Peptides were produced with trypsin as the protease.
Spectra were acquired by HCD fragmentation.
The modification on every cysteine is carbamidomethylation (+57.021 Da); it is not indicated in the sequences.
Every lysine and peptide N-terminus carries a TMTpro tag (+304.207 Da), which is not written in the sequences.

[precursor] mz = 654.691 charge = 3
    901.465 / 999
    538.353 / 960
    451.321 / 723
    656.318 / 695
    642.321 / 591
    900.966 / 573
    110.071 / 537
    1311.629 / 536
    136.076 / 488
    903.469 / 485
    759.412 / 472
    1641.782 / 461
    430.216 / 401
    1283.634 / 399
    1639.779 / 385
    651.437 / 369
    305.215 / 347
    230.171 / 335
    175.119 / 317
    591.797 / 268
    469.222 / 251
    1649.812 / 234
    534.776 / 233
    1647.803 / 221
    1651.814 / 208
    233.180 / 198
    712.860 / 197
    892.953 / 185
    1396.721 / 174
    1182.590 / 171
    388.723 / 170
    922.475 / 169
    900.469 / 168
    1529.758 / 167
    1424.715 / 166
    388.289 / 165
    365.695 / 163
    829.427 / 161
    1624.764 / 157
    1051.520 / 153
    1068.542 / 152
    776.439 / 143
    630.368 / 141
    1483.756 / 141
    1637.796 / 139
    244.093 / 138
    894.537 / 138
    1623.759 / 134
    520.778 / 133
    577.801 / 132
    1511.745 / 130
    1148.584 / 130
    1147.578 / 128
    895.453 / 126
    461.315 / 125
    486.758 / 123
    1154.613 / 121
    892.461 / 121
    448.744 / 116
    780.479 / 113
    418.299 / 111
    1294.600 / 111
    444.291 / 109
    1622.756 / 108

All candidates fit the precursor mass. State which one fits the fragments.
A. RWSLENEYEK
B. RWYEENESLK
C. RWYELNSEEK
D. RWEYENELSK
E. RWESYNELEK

D.

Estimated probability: 99%
Assigned peaks:
imm Y	136.076
internal-EN	244.093
intact tag	305.215
b3(2+)	388.723
y1	451.321
b1	461.315
b5(2+)	534.776
y2	538.353
b6(2+)	591.797
b2-NH3	630.368
y3	651.437
b7(2+)	656.318
b8(2+)	712.860
b3-NH3	759.412
b3	776.439
y4	780.479
b4-NH3	922.475
b5-NH3	1051.520
b5	1068.542
b6	1182.590
a7	1283.634
b7-NH3	1294.600
b7	1311.629
a8	1396.721
b8	1424.715
a9	1483.756
b9	1511.745